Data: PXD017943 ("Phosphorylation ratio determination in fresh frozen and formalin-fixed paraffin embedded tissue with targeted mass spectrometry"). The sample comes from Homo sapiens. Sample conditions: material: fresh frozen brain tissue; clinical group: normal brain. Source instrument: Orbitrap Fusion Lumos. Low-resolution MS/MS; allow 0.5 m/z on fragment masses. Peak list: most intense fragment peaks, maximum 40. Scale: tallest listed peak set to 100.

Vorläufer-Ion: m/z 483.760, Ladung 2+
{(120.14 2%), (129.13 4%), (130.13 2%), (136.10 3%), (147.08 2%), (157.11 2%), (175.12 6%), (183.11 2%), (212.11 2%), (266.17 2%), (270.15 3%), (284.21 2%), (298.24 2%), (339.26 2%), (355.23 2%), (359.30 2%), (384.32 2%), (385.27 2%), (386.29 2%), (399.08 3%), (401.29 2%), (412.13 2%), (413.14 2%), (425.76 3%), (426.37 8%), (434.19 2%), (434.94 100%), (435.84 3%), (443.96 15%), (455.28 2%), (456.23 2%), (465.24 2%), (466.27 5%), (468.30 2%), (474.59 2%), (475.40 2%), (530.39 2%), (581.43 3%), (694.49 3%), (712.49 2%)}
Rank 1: RLS[+79.9663]ELLR
ID confidence: 0.90
Mods: phosphorylation on S3
Formula: C38H72N13O14P
Explained intensity: 59%
Bonds covered: 1 of 6
Fragment annotation: 129.13: a(1), 157.11: y(1)-H2O, 175.12: y(1), 339.26: b(3)-H3PO4, 434.94: precursor-H3PO4^2, 468.30: b(4)-H3PO4, 581.43: b(5)-H3PO4, 694.49: b(6)-H3PO4, 712.49: y(6)-H3PO4